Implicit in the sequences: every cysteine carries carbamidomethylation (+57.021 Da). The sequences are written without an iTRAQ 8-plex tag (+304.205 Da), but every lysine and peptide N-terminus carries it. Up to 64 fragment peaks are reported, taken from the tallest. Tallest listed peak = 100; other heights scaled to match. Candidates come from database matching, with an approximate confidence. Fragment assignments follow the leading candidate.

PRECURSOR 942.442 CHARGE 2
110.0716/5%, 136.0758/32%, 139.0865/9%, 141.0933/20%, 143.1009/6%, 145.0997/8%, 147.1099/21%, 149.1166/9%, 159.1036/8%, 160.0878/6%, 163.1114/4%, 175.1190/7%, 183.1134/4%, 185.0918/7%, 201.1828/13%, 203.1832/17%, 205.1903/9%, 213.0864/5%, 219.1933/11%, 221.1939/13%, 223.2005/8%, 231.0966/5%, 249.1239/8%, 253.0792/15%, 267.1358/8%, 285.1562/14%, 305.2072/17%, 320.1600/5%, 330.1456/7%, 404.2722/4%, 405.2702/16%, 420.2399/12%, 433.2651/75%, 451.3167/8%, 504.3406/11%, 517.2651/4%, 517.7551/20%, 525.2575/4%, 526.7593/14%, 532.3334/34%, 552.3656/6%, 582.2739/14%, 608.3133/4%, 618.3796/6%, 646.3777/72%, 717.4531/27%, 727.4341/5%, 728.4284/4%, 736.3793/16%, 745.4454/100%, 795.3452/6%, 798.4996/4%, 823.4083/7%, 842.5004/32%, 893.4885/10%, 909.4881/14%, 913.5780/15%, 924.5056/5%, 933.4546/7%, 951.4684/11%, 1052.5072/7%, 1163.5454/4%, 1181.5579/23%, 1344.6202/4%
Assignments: y2 at 267.1358, b1 at 420.2399, b3 at 608.3133, b4 at 736.3793, b5 at 823.4083, b6 at 951.4684, b7 at 1052.5072, b8 at 1181.5579, b9 at 1344.6202, y2-H2O at 249.1239, y3-H2O at 320.1600, b8-H2O at 1163.5454, imm Y at 136.0758
Proposed peptide: DSTQSQTEYTTAFT [secure]
PTMs: only the fixed ones; Formula: C73[13C]7H122N19[15N]O32; Theoretical neutral mass: 1882.8739 Da; Intensity explained: 16%; Bond coverage: 9 of 13; Termini: one end was not made by the enzyme; Residues the ladder does not order: S2-T3, T10-A12, F13-T14

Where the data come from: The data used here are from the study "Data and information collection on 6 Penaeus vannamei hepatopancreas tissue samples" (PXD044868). The sample is from Penaeus vannamei. Conditions of this sample: material: hepatopancreas; treatment: white spot syndrome virus infection; time: 12 h post infection. The peptides result from digestion with trypsin. Instrument: Q Exactive HF.